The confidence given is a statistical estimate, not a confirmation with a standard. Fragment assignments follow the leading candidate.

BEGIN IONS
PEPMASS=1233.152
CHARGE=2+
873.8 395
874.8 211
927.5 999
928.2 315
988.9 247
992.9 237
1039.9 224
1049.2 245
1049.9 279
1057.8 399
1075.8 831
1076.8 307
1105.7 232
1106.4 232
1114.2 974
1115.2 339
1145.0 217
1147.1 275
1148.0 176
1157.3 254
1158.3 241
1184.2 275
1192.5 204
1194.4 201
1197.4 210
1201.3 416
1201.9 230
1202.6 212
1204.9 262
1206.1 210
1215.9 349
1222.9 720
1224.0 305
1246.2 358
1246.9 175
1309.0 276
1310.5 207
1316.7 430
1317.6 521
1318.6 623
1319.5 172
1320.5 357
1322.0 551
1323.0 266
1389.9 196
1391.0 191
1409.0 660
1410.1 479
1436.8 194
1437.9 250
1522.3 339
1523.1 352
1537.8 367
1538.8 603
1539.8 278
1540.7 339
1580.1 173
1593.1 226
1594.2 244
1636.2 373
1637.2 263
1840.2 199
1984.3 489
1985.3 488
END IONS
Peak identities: 873.8 -> y8; 988.9 -> y9 +D; 1075.8 -> y10 +S; 1222.9 -> y11 +F; 1322.0 -> y12 +V; 1409.0 -> y13 +S; 1636.2 -> y16 +GGL; 1840.2 -> y18 +GM[+15.9949]; 1984.3 -> y20 +GS; 992.9 -> y20++; 1049.2 -> y21++ +I; 1105.7 -> y22++ +L; 1057.8 -> b12; 1593.1 -> b17; 1204.9 -> y11-H2O; 1039.9 -> b12-H2O; 874.8 -> y8 M+1; 1076.8 -> y10 M+1; 1206.1 -> y11-H2O M+1; 1224.0 -> y11 M+1; 1323.0 -> y12 M+1; 1410.1 -> y13 M+1; 1594.2 -> b17 M+1; 1637.2 -> y16 M+1; 1985.3 -> y20 M+1
Rank 1: VGVLIGSGM[+15.9949]GGLSVFSDGVQSLIEK
Confidence in the match: 0.90
Molecular formula: C108H181N27O36S; Explained intensity: 41%; Protein: 3-oxoacyl-[acyl-carrier-protein] synthase (SELMODRAFT_229853, D8QQ18); Residues: 118-142; Organism: Selaginella moellendorffii; Stretches of unproven order: V1-V3, G6-S7, G8-M9, G10-L12, G18-K25

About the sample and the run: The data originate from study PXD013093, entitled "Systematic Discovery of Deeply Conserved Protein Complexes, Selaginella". The sample was sourced from Selaginella moellendorffii. Sample conditions: run type: fraction series; material: green tissue; extract: native protein extract, size exclusion chromatography; fraction: SEC fraction 20. Digested with trypsin. The measurements were made on Orbitrap Fusion Lumos. Fragment masses are of low resolution, good to about 0.5 m/z.